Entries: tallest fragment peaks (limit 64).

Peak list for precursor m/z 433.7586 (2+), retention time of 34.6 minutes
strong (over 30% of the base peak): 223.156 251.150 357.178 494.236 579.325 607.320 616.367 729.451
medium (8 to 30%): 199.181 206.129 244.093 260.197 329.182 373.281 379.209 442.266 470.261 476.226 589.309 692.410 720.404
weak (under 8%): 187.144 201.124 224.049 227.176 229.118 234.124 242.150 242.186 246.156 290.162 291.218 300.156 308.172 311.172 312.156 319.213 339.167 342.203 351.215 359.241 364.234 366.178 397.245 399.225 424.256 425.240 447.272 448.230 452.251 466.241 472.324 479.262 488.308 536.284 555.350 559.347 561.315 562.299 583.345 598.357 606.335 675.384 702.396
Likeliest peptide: HLGADLIK 99%
Elemental formula: C39H67N11O11
Calculated mass: 865.5022 Da
Matched intensity: 82%
Bond coverage: 7 of 7
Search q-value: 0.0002
Source protein: succinate dehydrogenase (CT2042, Q8KAV9)
Position in protein: 309-316
Organism: Chlorobaculum tepidum
Precursor neutral mass: 865.503 Da
Assignments: 199.181 is int(LI-28); 201.124 is int(DL-28); 223.156 is a(2); 227.176 is int(LI); 229.118 is int(DL); 242.150 is int(LGA); 242.186 is y(2)-18; 244.093 is int(GAD); 251.150 is b(2); 260.197 is y(2); 290.162 is b(3)-18; 300.156 is int(ADL); 308.172 is b(3); 342.203 is int(DLI); 351.215 is a(4); 357.178 is int(LGAD); 373.281 is y(3); 379.209 is b(4); 466.241 is a(5); 476.226 is b(5)-18; 488.308 is y(4); 494.236 is b(5); 559.347 is y(5); 579.325 is a(6); 589.309 is b(6)-18; 598.357 is y(6)-18; 607.320 is b(6); 616.367 is y(6); 692.410 is a(7); 702.396 is b(7)-18; 720.404 is b(7); 729.451 is y(7)

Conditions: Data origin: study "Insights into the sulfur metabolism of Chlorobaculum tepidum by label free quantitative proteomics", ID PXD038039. Taxonomy: Chlorobaculum tepidum TLS. Sample conditions: material: extracellular sulfur globules; time: 40 hours post incubation. The protease used was trypsin. For these spectra the fragmentation method was HCD.